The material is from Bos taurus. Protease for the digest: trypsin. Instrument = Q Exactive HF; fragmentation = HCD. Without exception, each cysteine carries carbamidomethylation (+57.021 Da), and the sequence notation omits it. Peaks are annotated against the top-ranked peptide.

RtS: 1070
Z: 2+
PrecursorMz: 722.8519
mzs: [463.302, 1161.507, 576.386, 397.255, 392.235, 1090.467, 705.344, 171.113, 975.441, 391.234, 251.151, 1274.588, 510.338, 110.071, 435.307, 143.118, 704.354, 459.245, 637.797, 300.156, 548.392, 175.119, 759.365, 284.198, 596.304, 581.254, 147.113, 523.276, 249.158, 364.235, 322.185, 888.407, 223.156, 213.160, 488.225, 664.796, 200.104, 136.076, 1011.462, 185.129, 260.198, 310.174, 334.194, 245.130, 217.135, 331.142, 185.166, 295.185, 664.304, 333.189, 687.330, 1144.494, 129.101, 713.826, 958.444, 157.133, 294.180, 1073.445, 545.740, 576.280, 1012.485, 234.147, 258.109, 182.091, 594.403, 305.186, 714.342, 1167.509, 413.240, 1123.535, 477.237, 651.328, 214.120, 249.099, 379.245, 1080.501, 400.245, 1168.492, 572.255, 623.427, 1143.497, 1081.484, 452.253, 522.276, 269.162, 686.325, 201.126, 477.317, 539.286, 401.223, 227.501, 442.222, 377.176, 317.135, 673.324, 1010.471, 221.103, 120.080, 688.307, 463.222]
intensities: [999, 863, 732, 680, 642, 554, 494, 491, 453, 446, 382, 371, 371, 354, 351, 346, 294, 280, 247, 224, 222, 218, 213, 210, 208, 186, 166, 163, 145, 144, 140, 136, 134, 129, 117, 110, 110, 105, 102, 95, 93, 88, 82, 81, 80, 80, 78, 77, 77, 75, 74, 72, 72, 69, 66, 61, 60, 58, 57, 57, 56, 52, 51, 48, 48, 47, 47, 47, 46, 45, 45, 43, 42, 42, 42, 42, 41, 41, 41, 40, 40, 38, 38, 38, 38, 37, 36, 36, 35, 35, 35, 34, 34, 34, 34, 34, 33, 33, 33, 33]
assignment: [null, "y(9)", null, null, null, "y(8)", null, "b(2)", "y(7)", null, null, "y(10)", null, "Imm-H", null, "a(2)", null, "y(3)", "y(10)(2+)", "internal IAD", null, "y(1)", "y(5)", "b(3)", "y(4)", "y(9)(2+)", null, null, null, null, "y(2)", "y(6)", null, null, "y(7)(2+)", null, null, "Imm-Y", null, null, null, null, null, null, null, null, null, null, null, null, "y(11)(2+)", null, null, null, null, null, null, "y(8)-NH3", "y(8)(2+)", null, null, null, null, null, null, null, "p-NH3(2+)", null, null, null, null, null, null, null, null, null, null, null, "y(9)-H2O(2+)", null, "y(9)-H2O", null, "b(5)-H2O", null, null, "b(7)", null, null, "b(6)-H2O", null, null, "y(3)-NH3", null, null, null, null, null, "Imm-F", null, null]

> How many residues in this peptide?
Number of residues: 12.

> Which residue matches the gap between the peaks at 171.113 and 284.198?
Measured gap 113.085 versus residue mass 113.084: a match to leucine or isoleucine (L/I).

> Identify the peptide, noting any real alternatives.
AVIADSEYHHFR
Certainty: 99%